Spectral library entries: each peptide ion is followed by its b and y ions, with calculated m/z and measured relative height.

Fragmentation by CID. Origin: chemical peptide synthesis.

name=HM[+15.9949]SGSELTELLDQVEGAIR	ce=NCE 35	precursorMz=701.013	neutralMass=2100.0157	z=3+
288.203	0.16 [y_2]
359.240	0.09 [y_3]
386.719	0.03 [y_7 2+]
416.262	0.56 [y_4]
429.155	0.03 [b_4]
430.184	0.02 [b_8 2+]
444.233	0.04 [y_8 2+]
494.706	0.10 [b_9 2+]
500.775	0.03 [y_9 2+]
516.187	0.02 [b_5]
545.304	0.51 [y_5]
551.248	0.28 [b_10 2+]
557.317	0.06 [y_10 2+]
607.790	0.40 [b_11 2+]
621.838	0.04 [y_11 2+]
644.373	0.21 [y_6]
645.230	0.11 [b_6]
665.303	0.14 [b_12 2+]
672.362	0.07 [y_12 2+]
728.904	0.02 [y_13 2+]
729.332	0.18 [b_13 2+]
758.314	0.22 [b_7]
772.431	0.12 [y_7]
778.867	0.72 [b_14 2+]
793.425	0.02 [y_14 2+]
836.941	0.03 [y_15 2+]
843.388	0.77 [b_15 2+]
859.361	0.07 [b_8]
865.452	0.02 [y_16 2+]
871.899	0.11 [b_16 2+]
887.458	0.42 [y_8]
907.417	0.70 [b_17 2+]
908.968	0.24 [y_17 2+]
963.959	1.00 [b_18 2+]
988.404	0.18 [b_9]
1000.542	0.10 [y_9]
1101.488	0.12 [b_10]
1113.626	0.02 [y_10]
1214.572	0.03 [b_11]
1242.669	0.01 [y_11]
1329.599	0.02 [b_12]

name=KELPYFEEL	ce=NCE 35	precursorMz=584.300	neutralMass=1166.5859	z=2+
258.145	0.06 [b_2]
261.145	0.09 [y_2]
371.229	0.91 [b_3]
390.187	0.13 [y_3]
454.232	0.06 [b_7 2+]
468.282	0.04 [b_4]
518.753	0.45 [b_8 2+]
537.255	0.20 [y_4]
631.345	0.28 [b_5]
700.319	0.05 [y_5]
778.413	0.41 [b_6]
797.372	1.00 [y_6]
907.456	0.38 [b_7]
910.456	0.05 [y_7]
1036.499	0.37 [b_8]

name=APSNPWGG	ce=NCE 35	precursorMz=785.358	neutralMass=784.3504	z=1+
256.129	0.11 [b_3]
319.140	0.06 [y_3]
370.172	0.44 [b_4]
416.193	1.00 [y_4]
467.225	0.12 [b_5]
530.236	0.18 [y_5]
617.268	0.06 [y_6]
653.304	0.52 [b_6]
710.326	0.42 [b_7]
714.321	0.19 [y_7]

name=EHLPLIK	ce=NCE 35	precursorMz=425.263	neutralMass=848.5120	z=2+
147.113	0.11 [y_1]
260.197	0.05 [y_2]
267.109	0.19 [b_2]
360.742	0.25 [y_6 2+]
373.281	0.04 [y_3]
380.193	0.17 [b_3]
470.334	1.00 [y_4]
583.418	0.69 [y_5]
590.330	0.02 [b_5]
703.414	0.14 [b_6]

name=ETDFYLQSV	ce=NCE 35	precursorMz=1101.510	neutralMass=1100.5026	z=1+
333.177	0.02 [y_3]
346.124	0.02 [b_3]
446.261	0.09 [y_4]
493.193	0.04 [b_4]
609.324	0.11 [y_5]
656.256	0.29 [b_5]
756.393	0.05 [y_6]
769.340	0.70 [b_6]
871.420	0.04 [y_7]
897.399	1.00 [b_7]
984.431	0.71 [b_8]

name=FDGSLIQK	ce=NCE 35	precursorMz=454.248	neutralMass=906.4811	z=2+
147.113	0.07 [y_1]
263.103	0.42 [b_2]
275.171	0.06 [y_2]
320.124	0.03 [b_3]
388.255	0.11 [y_3]
407.156	0.03 [b_4]
501.340	0.09 [y_4]
520.240	0.03 [b_5]
588.372	0.07 [y_5]
633.324	0.04 [b_6]
645.393	1.00 [y_6]
760.420	0.18 [y_7]
761.383	0.12 [b_7]

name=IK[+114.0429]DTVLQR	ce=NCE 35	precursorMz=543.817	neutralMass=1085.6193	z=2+
175.119	0.03 [y_1]
303.178	0.09 [y_2]
356.229	0.11 [b_2]
416.262	0.22 [y_3]
471.256	0.10 [b_3]
487.275	0.47 [y_7 2+]
515.330	0.21 [y_4]
572.304	0.02 [b_4]
616.378	0.22 [y_5]
671.372	0.09 [b_5]
731.405	1.00 [y_6]
784.456	0.05 [b_6]
912.515	0.04 [b_7]
973.543	0.04 [y_7]

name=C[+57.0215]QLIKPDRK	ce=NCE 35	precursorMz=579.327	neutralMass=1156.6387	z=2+
289.096	0.42 [b_2]
303.214	0.03 [y_2]
370.710	0.03 [b_6 2+]
378.740	0.24 [y_6 2+]
402.181	0.15 [b_3]
428.223	0.02 [b_7 2+]
435.282	0.37 [y_7 2+]
499.311	0.02 [y_8 2+]
506.274	0.02 [b_8 2+]
515.294	0.01 [y_4]
643.389	0.01 [y_5]
740.412	0.01 [b_6]
756.473	1.00 [y_6]
869.557	0.09 [y_7]

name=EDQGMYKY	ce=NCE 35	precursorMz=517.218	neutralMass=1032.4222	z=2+
182.081	0.31 [y_1]
245.077	0.04 [b_2]
310.176	0.46 [y_2]
373.135	0.03 [b_3]
395.184	0.11 [y_6 2+]
426.681	0.13 [b_7 2+]
430.157	0.01 [b_4]
452.697	0.02 [y_7 2+]
473.239	1.00 [y_3]
561.197	0.07 [b_5]
604.280	0.12 [y_4]
661.301	0.38 [y_5]
724.261	0.10 [b_6]
789.360	0.07 [y_6]
852.356	0.19 [b_7]
904.387	0.01 [y_7]

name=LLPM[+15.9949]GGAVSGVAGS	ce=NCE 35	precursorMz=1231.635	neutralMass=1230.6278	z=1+
656.344	0.02 [b_7]
755.412	0.13 [b_8]
761.379	0.03 [y_10]
842.444	0.05 [b_9]
899.466	0.05 [b_10]
998.534	0.32 [b_11]
1005.467	1.00 [y_12]
1069.571	0.26 [b_12]
1126.593	0.25 [b_13]

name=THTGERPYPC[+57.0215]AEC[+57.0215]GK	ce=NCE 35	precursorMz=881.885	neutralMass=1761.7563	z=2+
340.162	0.05 [b_3]
364.165	0.39 [y_3]
397.183	0.02 [b_4]
471.725	0.01 [b_8 2+]
493.208	0.14 [y_4]
526.226	0.12 [b_5]
564.245	0.16 [y_5]
600.267	0.03 [b_10 2+]
619.276	0.04 [y_10 2+]
635.785	0.07 [b_11 2+]
682.327	0.38 [b_6]
683.798	0.17 [y_11 2+]
700.307	0.22 [b_12 2+]
712.308	0.11 [y_12 2+]
724.275	0.06 [y_6]
762.832	0.89 [y_13 2+]
779.379	0.03 [b_7]
780.322	0.28 [b_13 2+]
808.833	0.38 [b_14 2+]
821.328	1.00 [y_7]
831.362	0.23 [y_14 2+]
942.443	0.94 [b_8]
984.391	0.02 [y_8]
1039.496	0.06 [b_9]
1081.444	0.42 [y_9]
1199.526	0.10 [b_10]
1237.545	0.22 [y_10]
1270.563	0.24 [b_11]
1366.588	0.04 [y_11]
1399.606	0.53 [b_12]
1423.609	0.24 [y_12]
1524.657	0.23 [y_13]
1559.637	0.04 [b_13]

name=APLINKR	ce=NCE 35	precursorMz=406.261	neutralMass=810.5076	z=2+
169.097	0.11 [b_2]
175.119	0.13 [y_1]
282.181	0.09 [b_3]
303.214	0.05 [y_2]
319.205	0.02 [b_6 2+]
322.216	0.22 [y_5 2+]
370.742	1.00 [y_6 2+]
395.265	0.09 [b_4]
417.257	0.18 [y_3]
509.308	0.02 [b_5]
530.341	0.27 [y_4]
637.403	0.04 [b_6]
643.425	0.28 [y_5]
740.478	0.02 [y_6]